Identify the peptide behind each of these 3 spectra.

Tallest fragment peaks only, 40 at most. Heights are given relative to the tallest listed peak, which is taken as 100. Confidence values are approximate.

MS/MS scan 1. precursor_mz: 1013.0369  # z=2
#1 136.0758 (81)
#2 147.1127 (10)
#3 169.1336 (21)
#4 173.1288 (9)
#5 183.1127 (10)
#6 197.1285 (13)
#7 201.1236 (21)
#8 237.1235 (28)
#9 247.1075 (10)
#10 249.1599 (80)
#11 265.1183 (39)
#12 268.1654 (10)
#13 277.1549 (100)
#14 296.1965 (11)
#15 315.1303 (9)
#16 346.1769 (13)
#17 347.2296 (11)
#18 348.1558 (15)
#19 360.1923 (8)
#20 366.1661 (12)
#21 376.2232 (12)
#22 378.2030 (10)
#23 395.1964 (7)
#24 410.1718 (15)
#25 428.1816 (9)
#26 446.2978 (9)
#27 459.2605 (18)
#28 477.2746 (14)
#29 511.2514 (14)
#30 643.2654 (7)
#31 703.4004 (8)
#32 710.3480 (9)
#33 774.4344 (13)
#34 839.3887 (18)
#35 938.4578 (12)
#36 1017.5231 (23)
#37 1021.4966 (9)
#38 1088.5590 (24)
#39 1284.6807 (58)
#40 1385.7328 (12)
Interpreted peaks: [(136.0758, "Y immonium"), (147.1127, "y1+"), (169.1336, "internal-PV-CO"), (173.1288, "internal-VT-CO"), (183.1127, "internal-VT-H2O"), (197.1285, "internal-PV"), (201.1236, "internal-VT"), (237.1235, "internal-TY-CO"), (247.1075, "internal-TY-H2O"), (249.1599, "a2+"), (265.1183, "internal-TY"), (268.1654, "internal-PVA"), (277.1549, "b2+"), (315.1303, "internal-AGGE"), (347.2296, "y3+"), (348.1558, "internal-TYT-H2O"), (366.1661, "internal-TYT"), (376.2232, "b3+"), (446.2978, "y4+"), (459.2605, "b4-H2O+"), (477.2746, "b4+"), (511.2514, "internal-PVAGGE"), (703.4004, "y6+"), (774.4344, "y7+"), (1017.5231, "y10+"), (1088.5590, "y11+"), (1284.6807, "y13+"), (1385.7328, "y14+")]
Best hit: YLVTYTPVAGGEAQEVTVK
Chance of being right: 99%
Modifications: none
Theoretical neutral mass: 2024.0466 Da
Precursor neutral mass: 2024.059 Da
Residues whose order the peaks leave open: Y1-L2, P7-V8, G10-E12, Q14-E15, T17-V18

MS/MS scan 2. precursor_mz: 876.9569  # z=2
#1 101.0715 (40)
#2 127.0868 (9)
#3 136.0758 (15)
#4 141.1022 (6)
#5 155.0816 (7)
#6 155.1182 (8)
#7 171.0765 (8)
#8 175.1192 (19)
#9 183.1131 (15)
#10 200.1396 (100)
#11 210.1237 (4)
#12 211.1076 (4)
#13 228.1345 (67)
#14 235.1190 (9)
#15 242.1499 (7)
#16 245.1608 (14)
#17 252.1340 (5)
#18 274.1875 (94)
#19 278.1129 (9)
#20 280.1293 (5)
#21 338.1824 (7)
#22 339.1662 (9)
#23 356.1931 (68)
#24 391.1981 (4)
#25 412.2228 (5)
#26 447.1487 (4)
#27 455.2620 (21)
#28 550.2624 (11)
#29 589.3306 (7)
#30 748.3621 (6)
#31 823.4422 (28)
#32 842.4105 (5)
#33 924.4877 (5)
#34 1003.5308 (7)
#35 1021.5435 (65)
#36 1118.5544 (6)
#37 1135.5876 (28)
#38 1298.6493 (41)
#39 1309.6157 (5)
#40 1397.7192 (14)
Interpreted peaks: [(101.0715, "Q immonium"), (136.0758, "Y immonium"), (175.1192, "y1+"), (200.1396, "a2+"), (210.1237, "b2-H2O+"), (211.1076, "b2-NH3+"), (228.1345, "b2+"), (235.1190, "internal-PH"), (242.1499, "internal-IQ"), (274.1875, "y2+"), (278.1129, "internal-YN"), (338.1824, "b3-H2O+"), (339.1662, "b3-NH3+"), (356.1931, "b3+"), (391.1981, "internal-QVY"), (412.2228, "y7++"), (455.2620, "b4+"), (550.2624, "internal-PHSLD"), (589.3306, "y5+"), (823.4422, "y7+"), (924.4877, "y8+"), (1003.5308, "y9-H2O+"), (1021.5435, "y9+"), (1118.5544, "y10-NH3+"), (1135.5876, "y10+"), (1298.6493, "y11+"), (1397.7192, "y12+")]
Best hit: NIQVYNPTPHSLDVR
Chance of being right: 99%
Modifications: none
Theoretical neutral mass: 1751.8955 Da
Precursor neutral mass: 1751.899 Da
Residues whose order the peaks leave open: N1-I2, P9-H10, S11-D13

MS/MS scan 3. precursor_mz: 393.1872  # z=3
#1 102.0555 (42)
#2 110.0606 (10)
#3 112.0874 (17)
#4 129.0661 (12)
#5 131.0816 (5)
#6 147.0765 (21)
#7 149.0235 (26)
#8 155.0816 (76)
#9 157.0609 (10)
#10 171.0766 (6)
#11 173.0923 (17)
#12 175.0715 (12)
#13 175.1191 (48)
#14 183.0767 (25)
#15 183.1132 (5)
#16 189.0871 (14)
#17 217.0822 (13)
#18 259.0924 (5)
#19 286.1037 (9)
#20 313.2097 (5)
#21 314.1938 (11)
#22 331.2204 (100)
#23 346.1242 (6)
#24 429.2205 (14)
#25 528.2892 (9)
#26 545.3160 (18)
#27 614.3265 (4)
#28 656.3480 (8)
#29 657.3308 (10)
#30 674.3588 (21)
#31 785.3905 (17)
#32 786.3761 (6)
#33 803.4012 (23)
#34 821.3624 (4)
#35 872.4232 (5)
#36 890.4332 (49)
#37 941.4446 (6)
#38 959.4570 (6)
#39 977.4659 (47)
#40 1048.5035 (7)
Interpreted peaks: [(102.0555, "a1+"), (112.0874, "R-NH3 immonium"), (147.0765, "internal-SS-CO"), (157.0609, "internal-SS-H2O"), (173.0923, "a2+"), (175.0715, "internal-SS"), (175.1191, "y1+"), (183.0767, "b2-H2O+"), (189.0871, "internal-SE-CO"), (217.0822, "internal-SE"), (259.0924, "internal-EE"), (313.2097, "y2-H2O+"), (314.1938, "y2-NH3+"), (331.2204, "y2+"), (346.1242, "internal-SEE"), (429.2205, "y3-NH3+"), (528.2892, "y4-NH3+"), (545.3160, "y4+"), (656.3480, "y5-H2O+"), (657.3308, "y5-NH3+"), (674.3588, "y5+"), (785.3905, "y6-H2O+"), (786.3761, "y6-NH3+"), (803.4012, "y6+"), (872.4232, "y7-H2O+"), (890.4332, "y7+"), (959.4570, "y8-H2O+"), (977.4659, "y8+"), (1048.5035, "y9+")]
Best hit: EASSEEVDRR
Chance of being right: 99%
Modifications: none
Theoretical neutral mass: 1176.5371 Da
Precursor neutral mass: 1176.540 Da
Residues whose order the peaks leave open: V7-D8

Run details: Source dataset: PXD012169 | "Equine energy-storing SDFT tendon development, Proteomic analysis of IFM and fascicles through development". The sample analysed here came from Equus caballus. Digestion of the proteins employed trypsin. Recorded on Q Exactive.